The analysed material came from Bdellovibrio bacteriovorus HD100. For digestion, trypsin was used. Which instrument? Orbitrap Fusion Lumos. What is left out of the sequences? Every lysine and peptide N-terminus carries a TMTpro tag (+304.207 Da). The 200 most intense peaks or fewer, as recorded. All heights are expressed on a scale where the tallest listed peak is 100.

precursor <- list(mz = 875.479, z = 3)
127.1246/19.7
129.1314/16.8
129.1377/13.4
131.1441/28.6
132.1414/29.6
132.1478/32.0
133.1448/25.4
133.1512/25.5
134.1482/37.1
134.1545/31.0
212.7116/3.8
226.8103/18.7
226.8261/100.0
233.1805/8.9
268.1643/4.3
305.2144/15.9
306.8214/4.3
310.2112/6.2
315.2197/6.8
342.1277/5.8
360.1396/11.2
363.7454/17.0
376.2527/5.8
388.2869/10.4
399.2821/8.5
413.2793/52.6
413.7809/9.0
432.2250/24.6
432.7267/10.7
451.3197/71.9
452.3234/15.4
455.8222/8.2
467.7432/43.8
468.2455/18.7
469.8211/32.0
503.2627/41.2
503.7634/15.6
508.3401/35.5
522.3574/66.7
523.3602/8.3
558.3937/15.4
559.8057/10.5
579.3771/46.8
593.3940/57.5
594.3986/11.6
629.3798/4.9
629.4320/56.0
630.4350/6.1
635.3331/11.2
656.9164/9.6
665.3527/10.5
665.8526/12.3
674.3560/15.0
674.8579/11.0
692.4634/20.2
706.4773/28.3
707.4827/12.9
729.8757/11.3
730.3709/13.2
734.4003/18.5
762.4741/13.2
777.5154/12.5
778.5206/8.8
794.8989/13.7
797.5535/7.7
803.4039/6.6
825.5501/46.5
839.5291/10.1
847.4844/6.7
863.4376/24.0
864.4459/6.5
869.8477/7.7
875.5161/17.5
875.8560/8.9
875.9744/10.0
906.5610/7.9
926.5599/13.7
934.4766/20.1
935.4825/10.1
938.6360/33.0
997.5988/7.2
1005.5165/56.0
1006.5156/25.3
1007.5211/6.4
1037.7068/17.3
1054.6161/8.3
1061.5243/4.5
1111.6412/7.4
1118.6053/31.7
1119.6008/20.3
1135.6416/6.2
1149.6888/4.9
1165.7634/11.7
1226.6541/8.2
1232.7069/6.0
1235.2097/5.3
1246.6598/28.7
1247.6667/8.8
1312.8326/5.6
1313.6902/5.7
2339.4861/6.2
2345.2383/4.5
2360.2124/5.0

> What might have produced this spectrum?
ADGSVEAALQTEELEAIAAK, 0.99

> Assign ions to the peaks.
| m/z | ion |
|---|---|
| 451.32 | y1 |
| 522.36 | y2 |
| 593.39 | y3 |
| 1005.52 | b8 |
| 134.15 | reporter |
| 132.15 | reporter |
| 1118.61 | b9 |
| 134.15 | reporter |
| 132.14 | reporter |
| 1246.66 | b10 |
| 131.14 | reporter |
| 706.48 | y4 |
| 133.15 | reporter |
| 133.14 | reporter |
| 1006.52 | b8 isotope |
| 863.44 | b6 |
| 1119.60 | b9 isotope |
| 934.48 | b7 |
| 127.12 | reporter |
| 734.40 | b5 |
| 129.13 | reporter |
| 305.21 | cleaved tag |
| 452.32 | y1 isotope |
| 129.14 | reporter |
| 707.48 | y4 isotope |
| 777.52 | y5 |
| 594.40 | y3 isotope |
| 635.33 | b4 |
| 360.14 | TEE internal |
| 935.48 | b7 isotope |
| 1247.67 | b10 isotope |
| 778.52 | y5 isotope |
| 523.36 | y2 isotope |
| 906.56 | y6 |
| 864.45 | b6 isotope |
| 1007.52 | b8 2nd isotope |
| 342.13 | TEE-H2O internal |
| 376.25 | b1 |

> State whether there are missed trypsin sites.
The peptide contains none.

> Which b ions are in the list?
b1, b4, b5, b6, b7, b8, b9 and b10.

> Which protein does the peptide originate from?
Hydantoin utilization protein (hyuA, Q6MP10), residues 111 to 130.